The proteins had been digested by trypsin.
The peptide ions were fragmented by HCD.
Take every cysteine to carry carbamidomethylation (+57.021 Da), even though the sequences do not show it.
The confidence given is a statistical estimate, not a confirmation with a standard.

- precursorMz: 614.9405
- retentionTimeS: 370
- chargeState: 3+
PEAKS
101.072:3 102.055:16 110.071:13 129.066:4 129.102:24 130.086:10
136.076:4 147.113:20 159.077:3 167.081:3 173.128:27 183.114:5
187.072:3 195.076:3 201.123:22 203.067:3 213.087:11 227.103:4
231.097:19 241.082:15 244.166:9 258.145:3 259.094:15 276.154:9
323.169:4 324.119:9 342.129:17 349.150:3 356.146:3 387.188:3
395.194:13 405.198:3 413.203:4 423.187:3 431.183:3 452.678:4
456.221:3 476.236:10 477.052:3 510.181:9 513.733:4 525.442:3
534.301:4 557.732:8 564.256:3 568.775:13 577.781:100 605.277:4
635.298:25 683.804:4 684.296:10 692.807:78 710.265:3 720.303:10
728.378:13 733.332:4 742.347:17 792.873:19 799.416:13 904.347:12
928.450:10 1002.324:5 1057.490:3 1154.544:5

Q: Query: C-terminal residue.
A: The residue is lysine (K).

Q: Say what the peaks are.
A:
m/z 101.072: internal-AG-CO
m/z 102.055: a1
m/z 110.071: H immonium
m/z 129.066: internal-AG
m/z 129.102: y1-H2O
m/z 130.086: y1-NH3
m/z 147.113: y1
m/z 173.128: internal-TV-CO
m/z 183.114: internal-TV-H2O
m/z 201.123: internal-TV
m/z 213.087: internal-DP
m/z 227.103: internal-PE
m/z 231.097: a2
m/z 241.082: b2-H2O
m/z 259.094: b2
m/z 342.129: b3-H2O
m/z 356.146: internal-PEE
m/z 456.221: y9-NH3++
m/z 534.301: y5
m/z 568.775: y11-H2O++
m/z 577.781: y11++
m/z 635.298: y12++
m/z 683.804: y13-H2O++
m/z 684.296: y13-NH3++
m/z 692.807: y13++
m/z 728.378: y7
m/z 733.332: y14-H2O++
m/z 742.347: y14++
m/z 792.873: y15++
m/z 799.416: y8
m/z 928.450: y9
m/z 1057.490: y10
m/z 1154.544: y11

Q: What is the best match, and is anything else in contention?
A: {"EETVN[Deamidated]DPEEAGHRSGSK": "99%"}

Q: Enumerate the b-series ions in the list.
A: b2.